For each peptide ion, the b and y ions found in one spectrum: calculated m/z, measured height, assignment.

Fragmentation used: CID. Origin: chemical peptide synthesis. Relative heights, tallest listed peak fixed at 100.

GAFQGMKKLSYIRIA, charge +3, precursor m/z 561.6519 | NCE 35
203.139 2 y2
276.134 22 b3
318.197 2 y5^2
359.240 7 y3
360.679 4 b7^2
361.713 1 y6^2
404.193 4 b4
418.255 6 y7^2
424.726 4 b8^2
461.214 7 b5
472.324 42 y4
481.268 35 b9^2
482.303 24 y8^2
524.784 16 b10^2
546.350 13 y9^2
592.255 7 b6
606.316 6 b11^2
611.871 9 y10^2
635.388 39 y5
640.381 100 y11^2
662.858 4 b12^2
704.411 47 y12^2
720.350 8 b7
722.420 69 y6
740.908 27 b13^2
777.945 52 y13^2
797.450 7 b14^2
835.504 20 y7
848.445 12 b8
961.529 2 b9
963.599 5 y8

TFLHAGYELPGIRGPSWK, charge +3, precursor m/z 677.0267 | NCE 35
249.123 10 b2
250.137 2 b4^2
287.653 2 y5^2
333.192 2 y2
362.207 2 b3
450.756 1 y8^2
499.266 37 b4
516.761 1 b9^2
517.277 3 y4
555.825 42 y10^2
570.303 24 b5
574.298 3 y5
620.346 8 y11^2
627.325 5 b6
650.340 4 b12^2
701.878 6 y12^2
728.391 5 b13^2
730.399 81 y6
756.902 3 b14^2
765.907 100 y14^2
790.388 5 b7
805.428 1 b15^2
834.436 78 y15^2
843.484 1 y7
848.944 5 b16^2
890.978 35 y16^2
900.505 5 y8
919.431 21 b8
941.984 13 b17^2
964.513 1 y17^2
997.558 18 y9
1032.515 10 b9
1110.642 2 y10

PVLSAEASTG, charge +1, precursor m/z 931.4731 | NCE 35
310.213 5 b3
335.156 1 y4
397.245 5 b4
464.199 2 y5
468.282 9 b5
535.236 2 y6
597.324 37 b6
622.268 10 y7
668.361 85 b7
735.352 14 y8
755.393 61 b8
834.420 2 y9
856.441 100 b9

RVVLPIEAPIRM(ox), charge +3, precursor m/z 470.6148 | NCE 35
166.053 1 y1
234.668 1 b4^2
266.649 22 y4^2
283.195 25 b5^2
302.168 19 y5^2
322.154 4 y2
339.737 14 b6^2
355.245 2 b3
366.689 8 y6^2
404.258 44 b7^2
435.238 3 y3
439.777 100 b8^2
488.303 2 b9^2
532.291 65 y4
544.845 1 b10^2
565.382 2 b5
603.328 19 y5
622.896 5 b11^2
678.466 15 b6
732.371 17 y6
807.509 14 b7
878.546 6 b8

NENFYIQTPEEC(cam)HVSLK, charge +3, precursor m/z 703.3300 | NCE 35
244.093 7 b2
347.229 2 y3
358.136 3 b3
505.204 9 b4
549.766 8 y9^2
600.290 9 y10^2
664.319 14 y11^2
668.267 7 b5
720.861 26 y12^2
781.352 2 b6
802.393 54 y13^2
872.429 1 y7
875.927 39 y14^2
881.380 1 b14^2
909.410 1 b7
924.896 9 b15^2
932.949 100 y15^2
997.470 2 y16^2
1010.458 1 b8
1098.525 8 y9
1199.573 2 y10

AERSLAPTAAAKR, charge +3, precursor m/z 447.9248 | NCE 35
175.119 20 y1
187.629 2 y3^2
201.087 4 b2
223.148 8 y4^2
258.666 9 y5^2
279.156 3 b5^2
303.214 9 y2
309.190 2 y6^2
314.674 19 b6^2
357.188 67 b3
363.201 15 b7^2
374.251 25 y3
393.235 9 y8^2
413.725 19 b8^2
445.288 1 y4
484.762 8 b10^2
493.293 4 y10^2
516.325 43 y5
520.280 2 b11^2
557.304 17 b5
571.344 13 y11^2
584.328 3 b12^2
617.373 23 y6
628.341 100 b6
714.426 14 y7
826.442 4 b8
897.479 3 b9
898.547 1 y9

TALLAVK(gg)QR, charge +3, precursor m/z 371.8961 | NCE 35
173.092 16 b2
175.119 3 y1
273.161 9 y3^2
286.176 5 b3
303.178 12 y2
322.696 11 y4^2
358.214 13 y5^2
399.260 2 b4
406.255 2 b7^2
414.756 15 y6^2
470.297 8 b5
471.298 100 y7^2
506.817 8 y8^2
545.315 11 y3
569.366 3 b6
644.384 3 y4
715.421 7 y5
828.505 1 y6

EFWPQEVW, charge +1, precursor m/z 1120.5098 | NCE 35
463.198 1 b3
658.320 72 y5
688.309 3 b5
817.352 17 b6
844.399 29 y6
916.420 100 b7

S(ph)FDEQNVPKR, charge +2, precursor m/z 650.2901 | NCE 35
315.074 4 b2
371.222 2 y6^2
400.267 100 y3
430.101 4 b3
435.743 28 y7^2
493.257 21 y8^2
499.335 10 y4
559.144 1 b4
563.234 1 b9^2
566.791 51 y9^2
613.378 11 y5
687.202 2 b5
741.437 8 y6
801.245 4 b6
870.479 16 y7
900.313 24 b7
985.506 2 y8
1125.461 1 b9

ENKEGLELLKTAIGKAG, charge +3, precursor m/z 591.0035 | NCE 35
186.598 16 b3^2
275.171 5 y3
309.184 11 y7^2
332.193 32 y4
336.172 11 b6^2
373.232 26 y8^2
429.774 11 y9^2
445.277 47 y5
486.316 42 y10^2
516.314 42 y6
550.837 53 y11^2
577.824 11 b10^2
617.362 95 y7
628.348 11 b11^2
635.890 42 y13^2
663.867 5 b12^2
671.336 5 b6
700.411 100 y14^2
720.409 16 b13^2
745.457 37 y8
748.920 42 b14^2
764.459 53 y15^2
800.378 5 b7
812.967 53 b15^2
858.541 11 y9
1026.547 11 b9

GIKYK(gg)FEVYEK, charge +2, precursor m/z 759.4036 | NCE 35
276.155 4 y2
299.208 2 b3
439.219 17 y3
462.271 11 b4
538.287 16 y4
610.303 4 y8^2
621.830 1 b9^2
667.330 9 y5
674.351 100 y9^2
686.351 7 b10^2
704.409 14 b5
730.893 7 y10^2
814.398 24 y6
851.477 8 b6
980.520 12 b7
1056.536 26 y7
1079.588 20 b8
1219.599 38 y8
1242.652 11 b9
1347.694 3 y9
1371.694 13 b10

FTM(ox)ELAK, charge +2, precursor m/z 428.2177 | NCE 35
147.113 10 y1
218.150 10 y2
230.642 3 y4^2
249.123 38 b2
304.160 2 y5^2
331.234 9 y3
354.683 15 y6^2
396.159 35 b3
460.277 17 y4
525.201 6 b4
607.312 100 y5
638.285 7 b5
708.360 39 y6
709.323 22 b6